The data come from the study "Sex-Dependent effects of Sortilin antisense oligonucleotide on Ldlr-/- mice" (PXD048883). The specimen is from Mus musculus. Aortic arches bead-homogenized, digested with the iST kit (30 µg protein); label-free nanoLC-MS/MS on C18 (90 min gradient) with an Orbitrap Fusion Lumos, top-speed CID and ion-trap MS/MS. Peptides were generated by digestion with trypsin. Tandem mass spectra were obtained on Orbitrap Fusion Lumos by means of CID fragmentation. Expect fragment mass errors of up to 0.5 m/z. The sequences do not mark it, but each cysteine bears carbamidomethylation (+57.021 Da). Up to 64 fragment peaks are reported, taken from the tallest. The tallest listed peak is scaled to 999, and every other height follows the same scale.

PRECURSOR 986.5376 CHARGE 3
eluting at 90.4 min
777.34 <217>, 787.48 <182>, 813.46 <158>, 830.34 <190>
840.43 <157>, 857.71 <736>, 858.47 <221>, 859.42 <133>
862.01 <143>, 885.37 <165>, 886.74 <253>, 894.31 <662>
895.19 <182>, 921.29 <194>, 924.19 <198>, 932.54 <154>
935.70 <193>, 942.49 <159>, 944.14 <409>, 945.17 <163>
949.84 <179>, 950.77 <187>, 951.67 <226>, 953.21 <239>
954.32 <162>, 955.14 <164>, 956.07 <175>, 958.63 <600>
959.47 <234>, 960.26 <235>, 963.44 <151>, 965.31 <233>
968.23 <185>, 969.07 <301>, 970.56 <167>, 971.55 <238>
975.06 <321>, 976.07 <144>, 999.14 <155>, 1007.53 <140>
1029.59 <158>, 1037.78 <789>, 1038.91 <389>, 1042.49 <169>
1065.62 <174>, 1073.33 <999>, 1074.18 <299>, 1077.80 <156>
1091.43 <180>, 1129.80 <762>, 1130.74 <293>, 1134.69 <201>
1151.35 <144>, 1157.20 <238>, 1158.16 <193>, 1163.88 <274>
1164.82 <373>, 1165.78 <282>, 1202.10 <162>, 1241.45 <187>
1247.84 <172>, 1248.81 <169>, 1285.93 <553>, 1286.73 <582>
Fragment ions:
b10	813.46
y26^3	857.71
y17^2	894.31
y18^2	958.63
b12	971.55
y20^2	1037.78
b13	1042.49
y21^2	1073.33
y22^2	1129.80
y10	1163.88
y26^2	1285.93
Best candidate: GGVSSPSGALASAEPAPASVTLAELLHLVQK
Estimated probability: 90%
Formula: C130H217N35O43
Theoretical neutral mass: 2956.5870 Da
Share of listed intensity explained: 35%
Bond coverage: 8 of 30
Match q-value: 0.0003
Protein: Peroxisomal biogenesis factor 39 (Pex39, Q9D727)
Position in protein: 11-41
Protein's organism: Mus musculus
Observed mass: 2956.591 Da